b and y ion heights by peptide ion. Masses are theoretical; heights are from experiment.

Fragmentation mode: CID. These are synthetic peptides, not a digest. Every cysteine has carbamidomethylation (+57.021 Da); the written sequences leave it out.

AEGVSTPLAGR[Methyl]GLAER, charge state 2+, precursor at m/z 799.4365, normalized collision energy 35
258.108 3 b(3)
304.162 1 y(2)
357.177 1 b(4)
375.199 1 y(3)
488.283 1 y(4)
527.312 9 y(10)^2
545.304 13 y(5)
555.799 1 b(12)^2
577.836 3 y(11)^2
621.352 5 y(12)^2
670.886 2 y(13)^2
699.397 100 y(14)^2
712.381 2 b(15)^2
755.393 8 b(8)
763.918 3 y(15)^2
772.442 6 y(7)
826.430 4 b(9)
843.480 2 y(8)
1053.616 9 y(10)
1110.590 1 b(12)
1223.674 6 b(13)
1241.696 2 y(12)
1294.711 2 b(14)
1423.754 21 b(15)

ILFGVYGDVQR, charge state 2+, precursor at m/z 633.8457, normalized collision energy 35
227.175 14 b(2)
374.244 5 b(3)
402.246 10 y(3)
418.717 6 y(7)^2
431.265 5 b(4)
447.227 4 y(8)^2
517.273 2 y(4)
520.762 100 y(9)^2
574.294 2 y(5)
577.304 10 y(10)^2
836.426 17 y(7)
865.445 5 b(8)
893.448 36 y(8)
1040.516 44 y(9)

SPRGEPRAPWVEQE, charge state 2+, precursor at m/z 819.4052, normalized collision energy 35
276.119 1 y(2)
341.193 5 b(3)
398.215 4 b(4)
426.228 2 b(8)^2
527.257 54 b(5)
567.794 3 b(10)^2
617.328 8 b(11)^2
624.310 5 b(6)
649.312 1 y(11)^2
681.849 54 b(12)^2
690.309 5 y(5)
727.363 40 y(12)^2
745.879 19 b(13)^2
775.889 7 y(13)^2
780.411 10 b(7)
787.362 26 y(6)
851.448 5 b(8)
858.399 5 y(7)
1014.500 2 y(8)
1111.553 100 y(9)
1240.596 1 y(10)
1297.617 12 y(11)

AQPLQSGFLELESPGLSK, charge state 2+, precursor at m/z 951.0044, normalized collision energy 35
501.303 73 y(5)
538.298 9 b(5)
588.335 100 y(6)
625.330 9 b(6)
717.378 36 y(7)
829.420 27 b(8)
830.462 64 y(8)
915.486 9 y(17)^2
942.504 91 b(9)
959.504 27 y(9)
1071.547 18 b(10)
1072.589 64 y(10)
1184.631 18 b(11)
1219.657 9 y(11)
1276.678 27 y(12)
1313.674 27 b(12)
1363.710 36 y(13)
1400.706 18 b(13)
1491.769 9 y(14)

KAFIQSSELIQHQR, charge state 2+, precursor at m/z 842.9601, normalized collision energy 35
303.178 11 y(2)
347.208 4 b(3)
440.236 34 y(3)
460.292 15 b(4)
502.774 2 b(9)^2
549.289 2 y(9)^2
568.295 64 y(4)
588.350 12 b(5)
613.318 6 y(10)^2
623.346 1 b(11)^2
669.860 11 y(11)^2
675.382 9 b(6)
681.379 41 y(5)
743.394 41 y(12)^2
755.904 4 b(13)^2
762.414 7 b(7)
778.913 66 y(13)^2
794.463 42 y(6)
891.457 14 b(8)
923.506 26 y(7)
1004.541 23 b(9)
1010.538 44 y(8)
1097.570 100 y(9)
1117.625 37 b(10)
1225.628 72 y(10)
1245.684 20 b(11)
1338.712 22 y(11)
1382.743 15 b(12)
1485.781 6 y(12)
1510.801 11 b(13)
1556.818 4 y(13)